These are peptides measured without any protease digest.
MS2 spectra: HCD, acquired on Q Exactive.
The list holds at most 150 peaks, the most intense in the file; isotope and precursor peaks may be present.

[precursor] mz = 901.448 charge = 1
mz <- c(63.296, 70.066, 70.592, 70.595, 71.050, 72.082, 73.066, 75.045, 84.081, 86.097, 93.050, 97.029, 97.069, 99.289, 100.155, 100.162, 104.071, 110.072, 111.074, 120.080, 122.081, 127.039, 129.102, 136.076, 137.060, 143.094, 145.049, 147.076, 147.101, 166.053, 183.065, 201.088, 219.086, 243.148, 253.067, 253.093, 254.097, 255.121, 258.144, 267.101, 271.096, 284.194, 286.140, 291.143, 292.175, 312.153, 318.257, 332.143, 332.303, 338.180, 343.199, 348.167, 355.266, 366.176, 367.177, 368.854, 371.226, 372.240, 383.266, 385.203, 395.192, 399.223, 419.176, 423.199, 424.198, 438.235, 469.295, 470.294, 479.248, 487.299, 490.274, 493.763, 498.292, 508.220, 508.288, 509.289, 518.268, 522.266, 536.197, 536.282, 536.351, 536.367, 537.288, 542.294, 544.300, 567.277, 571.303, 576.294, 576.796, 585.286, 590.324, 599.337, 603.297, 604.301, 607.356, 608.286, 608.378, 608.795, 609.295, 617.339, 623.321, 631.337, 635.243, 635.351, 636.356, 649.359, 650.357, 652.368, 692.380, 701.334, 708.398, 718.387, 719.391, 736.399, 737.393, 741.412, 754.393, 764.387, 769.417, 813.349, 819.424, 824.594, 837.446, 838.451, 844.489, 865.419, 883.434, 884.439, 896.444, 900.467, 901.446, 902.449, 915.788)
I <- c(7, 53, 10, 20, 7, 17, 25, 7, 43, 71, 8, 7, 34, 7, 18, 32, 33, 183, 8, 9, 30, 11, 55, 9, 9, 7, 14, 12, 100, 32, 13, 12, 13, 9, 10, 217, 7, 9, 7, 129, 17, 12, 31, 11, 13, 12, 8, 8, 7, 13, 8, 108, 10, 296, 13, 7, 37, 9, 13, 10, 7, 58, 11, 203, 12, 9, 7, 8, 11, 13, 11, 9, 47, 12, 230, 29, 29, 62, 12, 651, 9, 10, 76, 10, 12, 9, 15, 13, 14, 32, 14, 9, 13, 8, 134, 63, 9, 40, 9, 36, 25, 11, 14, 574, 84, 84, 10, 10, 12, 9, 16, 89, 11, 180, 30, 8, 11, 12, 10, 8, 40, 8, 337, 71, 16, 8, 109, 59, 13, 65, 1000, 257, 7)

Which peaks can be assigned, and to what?
166.05 → y1 +M[+15.9949]
267.10 → y2 +T
479.25 → y4 +IV
649.36 → y6 +IG
764.39 → y7 +D
253.09 → b2 +HD
366.18 → b3 +I
423.20 → b4 +G
536.28 → b5 +I
635.35 → b6 +V
736.40 → b7 +T
518.27 → b5-18
617.34 → b6-18
718.39 → b7-18
338.18 → a3
508.29 → a5
607.36 → a6
837.45 → prec-64
883.43 → prec-18
901.45 → prec
286.14 → internal DIG
371.23 → internal GIVT
383.27 → internal IGIV
399.22 → internal DIGI
72.08 → V immonium
86.10 → L/I immonium
110.07 → H immonium
111.07 → H immonium+i
254.10 → b2+i
367.18 → b3+i
509.29 → a5+i
537.29 → b5+i
636.36 → b6+i
650.36 → y6+i
719.39 → b7-18+i
838.45 → prec-64+i
884.44 → prec-18+i
902.45 → prec+i

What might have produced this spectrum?
HDIGIVTM[+15.9949], probability 90%; DGLHLVTM[+15.9949], probability 5%

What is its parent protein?
Adenosine deaminase 2 (ADA2, Q9NZK5), residues 114 to 121.